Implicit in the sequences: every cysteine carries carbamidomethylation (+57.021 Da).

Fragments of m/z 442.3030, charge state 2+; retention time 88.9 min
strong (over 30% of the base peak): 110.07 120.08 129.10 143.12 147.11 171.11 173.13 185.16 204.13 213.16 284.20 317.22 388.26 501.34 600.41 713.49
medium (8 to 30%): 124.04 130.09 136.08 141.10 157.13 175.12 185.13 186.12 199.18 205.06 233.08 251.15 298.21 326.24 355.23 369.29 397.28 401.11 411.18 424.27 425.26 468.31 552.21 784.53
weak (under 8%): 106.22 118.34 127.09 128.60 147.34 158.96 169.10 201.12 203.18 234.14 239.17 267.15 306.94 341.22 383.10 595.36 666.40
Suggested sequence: VAIVLALGK
Certainty: 99%
Mods: none; Monoisotopic mass: 882.5902 Da; Share of listed intensity explained: 65%; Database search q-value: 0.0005; Protein: Translation initiation factor RLI1 (DASC09_002860, A0AAV5QDY8); Position in protein: 477-485; Measured neutral mass: 882.591 Da; Order not shown by the fragments: none
Peak annotations: y1 at 147.11; y2 at 204.13; y3 at 317.22; y4 at 388.26; y5 at 501.34; y6 at 600.41; y7 at 713.49; y8 at 784.53; b2 at 171.11; b3 at 284.20; y1-18 at 129.10; y1-17 at 130.09; y2-18 at 186.12; a2 at 143.12; int(AI-28) at 157.13; int(AI) at 185.13; int(IV-28) at 185.16; int(IV) at 213.16; int(LAL) at 298.21; int(IVL) at 326.24; int(LALG) at 355.23; int(AIVL) at 397.28

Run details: Sample origin: Saccharomycopsis capsularis. Sample details: strain: NRRL Y-17639; genotype: wild type; material: cells; medium: YPD agar; time: vegetative growth, 3 days. The digesting enzyme was trypsin. Spectra were recorded on Q Exactive using HCD fragmentation.